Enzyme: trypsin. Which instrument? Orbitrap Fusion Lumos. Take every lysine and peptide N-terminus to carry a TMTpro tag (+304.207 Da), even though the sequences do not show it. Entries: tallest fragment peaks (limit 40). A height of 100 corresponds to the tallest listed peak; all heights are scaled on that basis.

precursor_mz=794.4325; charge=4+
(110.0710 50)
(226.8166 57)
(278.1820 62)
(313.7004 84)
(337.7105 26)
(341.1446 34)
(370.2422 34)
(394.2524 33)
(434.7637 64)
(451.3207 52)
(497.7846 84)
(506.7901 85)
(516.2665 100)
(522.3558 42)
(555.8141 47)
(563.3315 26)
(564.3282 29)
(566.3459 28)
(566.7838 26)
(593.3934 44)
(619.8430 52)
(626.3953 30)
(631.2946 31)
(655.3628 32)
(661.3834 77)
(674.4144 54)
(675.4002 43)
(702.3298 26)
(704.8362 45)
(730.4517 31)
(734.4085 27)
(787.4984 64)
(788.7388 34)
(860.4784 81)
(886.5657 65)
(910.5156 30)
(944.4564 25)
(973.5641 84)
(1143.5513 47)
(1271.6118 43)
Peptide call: LHALESGIQVDYVQETVEEHAAK
Match confidence: fairly high
Alternatives: -
Elemental formula: C128[13C]14H226N32[15N]4O45; Mass error: +4.9 ppm; Intensity explained: 37%; Order not shown by the fragments: L1-H2, S6-G7, Q9-D11, Y12-E19
Assigned peaks:
ion	m/z
H immonium	110.0710
b2²⁺	278.1820
b3²⁺	313.7004
b4²⁺	370.2422
b5²⁺	434.7637
y1	451.3207
b7-H2O²⁺	497.7846
b7²⁺	506.7901
y2	522.3558
b8²⁺	563.3315
y3	593.3934
b3	626.3953
y4	730.4517
b11²⁺	734.4085